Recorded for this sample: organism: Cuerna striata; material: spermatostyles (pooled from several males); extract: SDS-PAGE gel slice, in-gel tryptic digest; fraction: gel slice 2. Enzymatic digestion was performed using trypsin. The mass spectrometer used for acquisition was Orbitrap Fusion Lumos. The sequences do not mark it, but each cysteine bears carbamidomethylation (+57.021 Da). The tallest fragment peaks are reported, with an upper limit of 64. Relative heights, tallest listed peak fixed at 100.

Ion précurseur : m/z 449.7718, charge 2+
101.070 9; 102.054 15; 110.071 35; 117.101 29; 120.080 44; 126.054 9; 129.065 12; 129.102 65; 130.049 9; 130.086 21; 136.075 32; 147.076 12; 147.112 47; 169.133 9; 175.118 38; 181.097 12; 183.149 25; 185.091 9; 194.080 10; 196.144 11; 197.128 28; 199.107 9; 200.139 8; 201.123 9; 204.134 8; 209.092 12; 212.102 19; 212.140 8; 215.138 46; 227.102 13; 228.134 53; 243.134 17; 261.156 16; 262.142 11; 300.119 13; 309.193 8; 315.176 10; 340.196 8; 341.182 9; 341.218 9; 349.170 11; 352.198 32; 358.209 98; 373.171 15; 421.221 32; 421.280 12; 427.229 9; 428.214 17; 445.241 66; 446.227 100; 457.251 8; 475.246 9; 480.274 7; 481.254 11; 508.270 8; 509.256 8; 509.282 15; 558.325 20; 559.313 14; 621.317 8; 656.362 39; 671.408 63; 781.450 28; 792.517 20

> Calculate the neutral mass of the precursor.
The expression (m/z − 1.00728) × 2 evaluates to 897.529 Da.

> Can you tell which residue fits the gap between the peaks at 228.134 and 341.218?
Gap of 113.084 observed, consistent with residue mass 113.084 for leucine or isoleucine (L/I).

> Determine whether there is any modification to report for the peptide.
Negative.

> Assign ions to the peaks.
imm Q 101.070
y1-H2O 129.102
y1-NH3 130.086
y1 147.112
a2 200.139
b2 228.134
y2 261.156
y3-H2O 340.196
y3-NH3 341.182
b3 341.218
y3 358.209
y4-H2O 427.229
y4-NH3 428.214
y4 445.241
y5 558.325
y6 671.408
y7-H2O 781.450

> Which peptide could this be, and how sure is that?
1. VQLISPNK, very high, 99%